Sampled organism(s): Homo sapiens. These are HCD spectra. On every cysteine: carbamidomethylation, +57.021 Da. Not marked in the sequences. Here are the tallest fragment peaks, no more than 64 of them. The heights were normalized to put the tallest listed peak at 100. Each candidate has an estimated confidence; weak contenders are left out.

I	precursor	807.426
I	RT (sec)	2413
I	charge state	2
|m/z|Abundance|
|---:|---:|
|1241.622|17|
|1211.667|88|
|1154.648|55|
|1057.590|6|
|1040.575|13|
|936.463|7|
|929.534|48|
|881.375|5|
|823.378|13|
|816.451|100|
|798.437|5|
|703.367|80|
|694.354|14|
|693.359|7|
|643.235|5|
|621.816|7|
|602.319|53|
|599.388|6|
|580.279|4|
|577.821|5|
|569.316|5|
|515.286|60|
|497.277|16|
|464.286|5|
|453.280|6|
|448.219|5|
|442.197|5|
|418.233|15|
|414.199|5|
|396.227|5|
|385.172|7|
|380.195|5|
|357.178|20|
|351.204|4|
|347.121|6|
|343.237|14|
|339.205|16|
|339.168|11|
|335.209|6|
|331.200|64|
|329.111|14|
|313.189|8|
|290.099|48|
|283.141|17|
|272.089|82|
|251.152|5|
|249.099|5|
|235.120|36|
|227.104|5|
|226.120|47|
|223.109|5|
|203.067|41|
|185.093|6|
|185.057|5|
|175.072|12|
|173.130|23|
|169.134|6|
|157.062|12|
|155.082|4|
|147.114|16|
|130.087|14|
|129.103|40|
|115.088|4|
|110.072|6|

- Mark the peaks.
  816.451: y8
1211.667: y12
272.089: b3-H2O
703.367: y7
331.200: y3
515.286: y5
1154.648: y11
602.319: y6
929.534: y9
290.099: b3
226.120: internal PQ
203.067: b2
129.103: y1-H2O
283.141: internal GPQ
497.277: y5-H2O
339.205: internal PQI
147.114: y1
418.233: y4
130.087: y1-NH3
1040.575: y10-NH3
175.072: a2
313.189: y3-H2O
385.172: b4-H2O
1057.590: y10
185.093: internal SP
396.227: internal IGPQ
442.197: b5-H2O
185.057: b2-H2O
569.316: y11-NH3++
798.437: y8-H2O
155.082: internal GP

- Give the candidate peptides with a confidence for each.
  {"SDSIGPQILTSPSPSK": "near certain, 99%"}

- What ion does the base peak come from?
  The peak at m/z 816.451 is the ion y8, which here means the last 8 residues (LTSPSPSK), charge 1+.